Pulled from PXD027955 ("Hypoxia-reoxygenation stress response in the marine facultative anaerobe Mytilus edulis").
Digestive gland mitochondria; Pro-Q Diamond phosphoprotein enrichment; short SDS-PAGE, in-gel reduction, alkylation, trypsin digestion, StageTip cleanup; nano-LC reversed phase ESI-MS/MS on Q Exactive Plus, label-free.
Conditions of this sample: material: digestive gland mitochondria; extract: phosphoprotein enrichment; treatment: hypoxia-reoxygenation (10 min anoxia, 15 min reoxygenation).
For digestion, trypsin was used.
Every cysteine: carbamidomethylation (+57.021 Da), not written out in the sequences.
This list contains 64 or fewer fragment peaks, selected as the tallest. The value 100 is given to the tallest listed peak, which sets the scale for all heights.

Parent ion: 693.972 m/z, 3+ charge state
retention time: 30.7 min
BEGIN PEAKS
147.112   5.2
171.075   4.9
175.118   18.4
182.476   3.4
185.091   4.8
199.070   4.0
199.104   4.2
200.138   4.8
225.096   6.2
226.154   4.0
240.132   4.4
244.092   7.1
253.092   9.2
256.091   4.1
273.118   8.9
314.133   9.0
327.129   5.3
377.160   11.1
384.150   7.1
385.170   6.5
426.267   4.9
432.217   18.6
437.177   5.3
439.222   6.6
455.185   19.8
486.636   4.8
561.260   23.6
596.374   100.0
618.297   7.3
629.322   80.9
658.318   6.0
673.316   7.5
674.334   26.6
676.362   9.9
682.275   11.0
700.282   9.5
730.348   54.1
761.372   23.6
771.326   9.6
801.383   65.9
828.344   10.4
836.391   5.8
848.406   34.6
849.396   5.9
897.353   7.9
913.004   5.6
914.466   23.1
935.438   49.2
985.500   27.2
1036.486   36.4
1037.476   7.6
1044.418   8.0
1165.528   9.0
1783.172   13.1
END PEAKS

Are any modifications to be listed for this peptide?
None.

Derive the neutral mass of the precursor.
Neutral mass: 2078.894 Da; formula: (m/z − 1.00728) × 3.

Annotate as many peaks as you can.
| m/z | ion |
|---|---|
| 175.118 | y1 |
| 225.096 | a2 |
| 253.092 | b2 |
| 377.160 | b8-H2O^2 |
| 432.217 | y3 |
| 437.177 | b4-H2O |
| 455.185 | b4 |
| 561.260 | y4 |
| 682.275 | b7-H2O |
| 700.282 | b7 |
| 761.372 | y6 |
| 771.326 | b8 |
| 828.344 | b9 |
| 848.406 | y7 |
| 935.438 | y8 |
| 1036.486 | y9 |
| 1044.418 | b11 |
| 1165.528 | y10 |

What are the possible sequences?
HDTTSGTAGSETSSSIEQER
Posterior probability: 0.99

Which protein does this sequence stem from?
SBF1_2 (MEDL_7400, A0A8S3QBV3), residues 1218 to 1237.

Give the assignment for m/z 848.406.
The ion at m/z 848.406 is y7, corresponding to the last 7 residues (SSIEQER), charge 1+.

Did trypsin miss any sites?
No.

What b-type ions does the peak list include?
b2, b4, b7, b8, b9 and b11.